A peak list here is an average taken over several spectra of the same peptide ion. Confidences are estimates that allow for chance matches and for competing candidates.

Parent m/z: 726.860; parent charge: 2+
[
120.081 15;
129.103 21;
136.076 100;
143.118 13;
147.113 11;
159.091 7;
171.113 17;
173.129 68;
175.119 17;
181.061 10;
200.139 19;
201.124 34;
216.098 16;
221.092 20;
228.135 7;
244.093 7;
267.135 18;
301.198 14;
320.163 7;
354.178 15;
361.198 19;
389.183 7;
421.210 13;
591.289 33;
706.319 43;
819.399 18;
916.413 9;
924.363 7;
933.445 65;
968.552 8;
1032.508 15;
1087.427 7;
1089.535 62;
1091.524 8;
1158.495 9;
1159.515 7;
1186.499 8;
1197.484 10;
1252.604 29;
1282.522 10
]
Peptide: SLYGVNIDTEWR (confidence 99%)
Molecular formula: C65H97N17O21 | Calculated mass: 1451.7045 Da | Intensity explained: 71% | From protein: tRNA U34 carboxymethyltransferase (cmoB, P76291) | Protein positions: 95-106 | Order taken from the database: S1-L2, T9-E10
Annotation: 175.119 -> y1, 361.198 -> y2, 591.289 -> y4, 706.319 -> y5, 819.399 -> y6, 933.445 -> y7, 1032.508 -> y8, 1089.535 -> y9, 1252.604 -> y10, 201.124 -> b2, 421.210 -> b4, 916.413 -> y7-NH3, 173.129 -> a2, 200.139 -> internal-NI-CO, 221.092 -> internal-YG, 228.135 -> internal-NI, 320.163 -> internal-YGV, 136.076 -> imm. Y, 159.091 -> imm. W

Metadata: Organism of origin: Escherichia coli. The fragmentation method was HCD.